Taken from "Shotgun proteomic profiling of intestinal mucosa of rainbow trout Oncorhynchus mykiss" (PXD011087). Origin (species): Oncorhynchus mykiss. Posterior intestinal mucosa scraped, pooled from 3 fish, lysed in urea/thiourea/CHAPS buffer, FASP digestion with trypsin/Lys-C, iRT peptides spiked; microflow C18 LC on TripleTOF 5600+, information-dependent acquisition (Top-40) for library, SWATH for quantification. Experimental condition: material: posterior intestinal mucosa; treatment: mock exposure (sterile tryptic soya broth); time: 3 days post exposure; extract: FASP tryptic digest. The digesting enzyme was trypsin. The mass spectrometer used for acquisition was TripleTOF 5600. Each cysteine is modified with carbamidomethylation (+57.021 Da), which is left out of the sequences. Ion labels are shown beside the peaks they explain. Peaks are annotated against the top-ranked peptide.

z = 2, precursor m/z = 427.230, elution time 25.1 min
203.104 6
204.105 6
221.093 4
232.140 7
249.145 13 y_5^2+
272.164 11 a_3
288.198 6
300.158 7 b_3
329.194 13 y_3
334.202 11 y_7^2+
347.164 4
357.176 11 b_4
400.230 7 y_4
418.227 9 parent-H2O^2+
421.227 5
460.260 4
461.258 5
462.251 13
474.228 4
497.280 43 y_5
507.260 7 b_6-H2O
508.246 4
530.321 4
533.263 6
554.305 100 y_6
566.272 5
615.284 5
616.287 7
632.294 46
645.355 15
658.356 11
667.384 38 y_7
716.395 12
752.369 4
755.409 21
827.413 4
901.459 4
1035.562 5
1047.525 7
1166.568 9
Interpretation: GELGPAGPR
Confidence: 99%
PTMs: none | Elemental formula: C36H60N12O12 | Monoisotopic mass: 852.4454 Da | Matched intensity: 53% | Bond coverage: 5 of 8 | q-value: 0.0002 | Neutral mass: 852.445 Da | Stretches of unproven order: G1-E2, G7-R9